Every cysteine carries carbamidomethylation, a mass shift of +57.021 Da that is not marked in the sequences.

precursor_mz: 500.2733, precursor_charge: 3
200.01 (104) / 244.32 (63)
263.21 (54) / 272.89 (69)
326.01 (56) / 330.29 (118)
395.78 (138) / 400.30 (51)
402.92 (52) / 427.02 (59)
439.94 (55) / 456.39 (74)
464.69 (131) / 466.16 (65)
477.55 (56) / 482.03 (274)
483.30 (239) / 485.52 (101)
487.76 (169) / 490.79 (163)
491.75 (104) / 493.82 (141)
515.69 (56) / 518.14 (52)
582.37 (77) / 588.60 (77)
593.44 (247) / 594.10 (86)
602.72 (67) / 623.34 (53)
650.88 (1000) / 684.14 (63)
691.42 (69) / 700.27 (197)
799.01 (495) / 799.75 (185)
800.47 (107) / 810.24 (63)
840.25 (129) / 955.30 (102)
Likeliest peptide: VVDSRPADDGKAIR - 90%
Theoretical neutral mass: 1497.7900 Da; Precursor mass error: +5.4 ppm; Share of listed intensity explained: 38%; Bond coverage: 6 of 13; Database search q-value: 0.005; From protein: Transcriptional repressor NrdR (nrdR, A0A2T5IQZ1); Location: 13-26; Organism: Trichococcus patagoniensis; Stretches of unproven order: S4-D8, K11-R14
Ion assignments:
200.01 (104) ? / 244.32 (63) y4^2
263.21 (54) ? / 272.89 (69) ?
326.01 (56) ? / 330.29 (118) y6^2
395.78 (138) y11^3 / 400.30 (51) ?
402.92 (52) ? / 427.02 (59) ?
439.94 (55) ? / 456.39 (74) ?
464.69 (131) ? / 466.16 (65) ?
477.55 (56) ? / 482.03 (274) ?
483.30 (239) ? / 485.52 (101) ?
487.76 (169) ? / 490.79 (163) ?
491.75 (104) ? / 493.82 (141) ?
515.69 (56) ? / 518.14 (52) ?
582.37 (77) ? / 588.60 (77) ?
593.44 (247) y11^2 / 594.10 (86) ?
602.72 (67) ? / 623.34 (53) ?
650.88 (1000) y12^2 / 684.14 (63) ?
691.42 (69) y13-18^2 / 700.27 (197) y13^2
799.01 (495) ? / 799.75 (185) ?
800.47 (107) ? / 810.24 (63) ?
840.25 (129) b8 / 955.30 (102) b9

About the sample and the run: Derived from Trichococcus patagoniensis. Recorded for this sample: strain: DSM 18806T; material: cells; treatment: growth at 0 °C; extract: French press lysate, in-gel tryptic digest; fraction: gel slice d. The digestion used trypsin. Instrument and fragmentation method: LTQ Orbitrap, CID. MS2 resolution: low (0.5 m/z tolerance).